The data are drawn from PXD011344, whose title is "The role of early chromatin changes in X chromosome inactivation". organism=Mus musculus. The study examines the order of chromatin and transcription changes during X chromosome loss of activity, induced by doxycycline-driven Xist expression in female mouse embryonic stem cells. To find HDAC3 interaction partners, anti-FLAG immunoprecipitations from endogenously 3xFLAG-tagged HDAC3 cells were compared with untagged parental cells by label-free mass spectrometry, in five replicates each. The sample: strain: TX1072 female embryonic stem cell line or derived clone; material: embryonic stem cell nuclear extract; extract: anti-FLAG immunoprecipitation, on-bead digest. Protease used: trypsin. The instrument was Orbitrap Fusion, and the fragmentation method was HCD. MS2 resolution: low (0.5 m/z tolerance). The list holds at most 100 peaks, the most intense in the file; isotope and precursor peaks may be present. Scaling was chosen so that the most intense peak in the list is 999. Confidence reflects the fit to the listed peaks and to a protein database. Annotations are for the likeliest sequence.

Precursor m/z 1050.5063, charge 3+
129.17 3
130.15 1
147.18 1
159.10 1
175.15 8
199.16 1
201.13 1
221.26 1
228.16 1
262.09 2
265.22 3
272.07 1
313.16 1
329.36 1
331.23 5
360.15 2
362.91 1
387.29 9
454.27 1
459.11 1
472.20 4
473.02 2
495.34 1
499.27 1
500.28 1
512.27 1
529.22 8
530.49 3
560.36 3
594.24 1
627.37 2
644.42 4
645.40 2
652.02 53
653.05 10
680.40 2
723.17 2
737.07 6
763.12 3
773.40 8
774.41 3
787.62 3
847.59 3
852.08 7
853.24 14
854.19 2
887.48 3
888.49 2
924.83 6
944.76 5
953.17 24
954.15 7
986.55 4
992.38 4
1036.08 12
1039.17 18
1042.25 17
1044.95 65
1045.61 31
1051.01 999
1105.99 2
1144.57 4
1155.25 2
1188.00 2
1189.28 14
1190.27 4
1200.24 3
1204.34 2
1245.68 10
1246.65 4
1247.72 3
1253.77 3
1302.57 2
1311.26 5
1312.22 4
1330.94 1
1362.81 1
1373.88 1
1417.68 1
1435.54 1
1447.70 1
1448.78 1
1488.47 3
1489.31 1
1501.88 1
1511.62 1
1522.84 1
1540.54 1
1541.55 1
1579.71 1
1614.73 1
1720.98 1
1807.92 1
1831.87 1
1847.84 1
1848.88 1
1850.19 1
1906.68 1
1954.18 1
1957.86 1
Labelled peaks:
129.17,a(1)+
175.15,y(1)+
265.22,b(4)++
313.16,b(2)+
360.15,y(3)+
472.20,b(8)++
529.22,b(4)+
530.49,y(5)+
627.37,y(6)-NH3+
644.42,y(6)+
645.40,y(6)+ 13C
652.02,b(11)++
680.40,b(12)++
737.07,b(13)++
852.08,b(15)++
887.48,y(8)+
953.17,b(17)++
986.55,y(9)+
1039.17,b(19)++
1044.95,prec-H2O+++
1144.57,y(11)+
1245.68,y(12)+
1246.65,y(12)+ 13C
1253.77,b(23)++
1302.57,b(11)+
1311.26,y(25)++
1447.70,y(14)+
1448.78,y(14)+ 13C
Peptide call: RRTDEDAVLMDGLTESDTASVNENGLGKR - 99%
Molecular formula: C126H213N41O51S | Theoretical neutral mass: 3148.5055 Da | Explained intensity: 17% | Backbone bonds with an ion: 16 of 28 | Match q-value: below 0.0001 | From protein: Isoform A of RNA-binding protein FXR1 (Fxr1, Q61584-2) | Order not shown by the fragments: T3-D4, E5-V8, L9-D11, T14-E15, S16-D17, N22-E23, G25-L26, G27-K28